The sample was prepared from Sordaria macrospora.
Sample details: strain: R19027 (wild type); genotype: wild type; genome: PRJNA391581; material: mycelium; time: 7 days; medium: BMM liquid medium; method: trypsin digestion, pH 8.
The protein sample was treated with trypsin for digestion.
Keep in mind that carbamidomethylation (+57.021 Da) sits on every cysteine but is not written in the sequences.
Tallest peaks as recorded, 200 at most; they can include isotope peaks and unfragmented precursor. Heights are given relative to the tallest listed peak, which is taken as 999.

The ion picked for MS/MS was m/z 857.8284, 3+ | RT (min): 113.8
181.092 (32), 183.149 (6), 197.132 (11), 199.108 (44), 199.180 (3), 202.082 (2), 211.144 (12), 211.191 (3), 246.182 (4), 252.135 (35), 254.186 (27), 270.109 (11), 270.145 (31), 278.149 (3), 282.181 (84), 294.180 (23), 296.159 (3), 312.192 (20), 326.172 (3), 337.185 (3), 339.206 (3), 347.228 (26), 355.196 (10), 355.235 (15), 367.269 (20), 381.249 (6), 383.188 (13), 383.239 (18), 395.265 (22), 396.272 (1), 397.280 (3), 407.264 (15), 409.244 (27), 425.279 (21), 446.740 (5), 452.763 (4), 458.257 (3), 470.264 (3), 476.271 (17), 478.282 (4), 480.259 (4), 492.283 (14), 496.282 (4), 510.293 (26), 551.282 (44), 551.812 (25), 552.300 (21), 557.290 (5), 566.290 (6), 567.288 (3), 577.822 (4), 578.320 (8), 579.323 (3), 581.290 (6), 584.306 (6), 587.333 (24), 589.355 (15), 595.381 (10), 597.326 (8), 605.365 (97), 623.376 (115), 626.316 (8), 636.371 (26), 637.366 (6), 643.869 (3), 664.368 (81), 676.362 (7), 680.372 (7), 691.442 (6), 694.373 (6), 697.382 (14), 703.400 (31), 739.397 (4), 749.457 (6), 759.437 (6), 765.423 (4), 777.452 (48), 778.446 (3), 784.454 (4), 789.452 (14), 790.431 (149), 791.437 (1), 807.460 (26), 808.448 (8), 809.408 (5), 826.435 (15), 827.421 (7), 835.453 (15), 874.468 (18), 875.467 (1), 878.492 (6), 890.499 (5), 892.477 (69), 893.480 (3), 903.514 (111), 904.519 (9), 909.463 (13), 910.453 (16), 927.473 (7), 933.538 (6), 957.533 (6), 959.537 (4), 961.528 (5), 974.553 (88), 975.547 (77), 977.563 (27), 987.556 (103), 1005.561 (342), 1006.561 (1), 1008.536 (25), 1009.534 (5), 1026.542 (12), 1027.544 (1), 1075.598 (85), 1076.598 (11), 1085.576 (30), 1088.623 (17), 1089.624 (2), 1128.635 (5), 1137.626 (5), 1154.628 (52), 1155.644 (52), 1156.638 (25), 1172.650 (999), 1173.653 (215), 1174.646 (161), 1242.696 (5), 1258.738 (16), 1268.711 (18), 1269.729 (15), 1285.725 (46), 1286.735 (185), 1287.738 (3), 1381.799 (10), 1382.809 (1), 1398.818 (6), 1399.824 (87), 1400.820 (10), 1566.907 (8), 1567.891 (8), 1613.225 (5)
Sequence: PTPLTLPDGLPAIIPTAISNLETVK
Reliability: very strong
Modifications: none | Elemental formula: C118H199N27O36 | Monoisotopic mass: 2570.4571 Da | Precursor error: +2.4 ppm | Explained intensity: 78% | Bond coverage: 20 of 24 | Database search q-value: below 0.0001 | Protein: Uncharacterized protein (SMACR_05982, A0A8S8ZY64) | Position in protein: 6-30 | Precursor neutral mass: 2570.463 Da | Cleavage: one end was not made by the enzyme | Residues the ladder does not order: P1-T2, P7-D8, P11-A12, V24-K25
Fragment ions:
183.149 internal PL-CO
199.108 b2
202.082 internal SN
211.144 internal PL
246.182 y2
252.135 internal PTA-H2O
270.109 internal PDG
270.145 internal PTA
278.149 b3-H2O
282.181 internal LPA
294.180 internal TPL-H2O
296.159 b3
312.192 internal TPL
326.172 internal LPD
347.228 y3
381.249 a4
395.265 internal LPAI
396.272 internal LPAI 13C
409.244 b4
425.279 internal PLTL
458.257 y4-H2O
470.264 internal PTAIS
476.271 y4
492.283 b5-H2O
510.293 b5
551.282 internal PDGLPA
577.822 y11-H2O^2
578.320 y11-NH3^2
584.306 internal PTAISN
589.355 y5
595.381 a6
605.365 b6-H2O
623.376 b6
703.400 y6
759.437 y22^3
790.431 y7
791.437 y7 13C
807.460 a8
835.453 b8
874.468 b9-H2O
875.467 b9-H2O 13C
892.477 b9
893.480 b9 13C
903.514 y8
904.519 y8 13C
957.533 y9-NH3
974.553 y9
977.563 a10
987.556 b10-H2O
1005.561 b10
1006.561 b10 13C
1075.598 y10
1076.598 y10 13C
1172.650 y11
1173.653 y11 13C
1174.646 y11 13C2
1258.738 a13
1285.725 y12
1286.735 b13
1287.738 b13 13C
1381.799 b14-H2O
1382.809 b14-H2O 13C
1398.818 y13
1399.824 b14
1400.820 b14 13C
1566.907 y15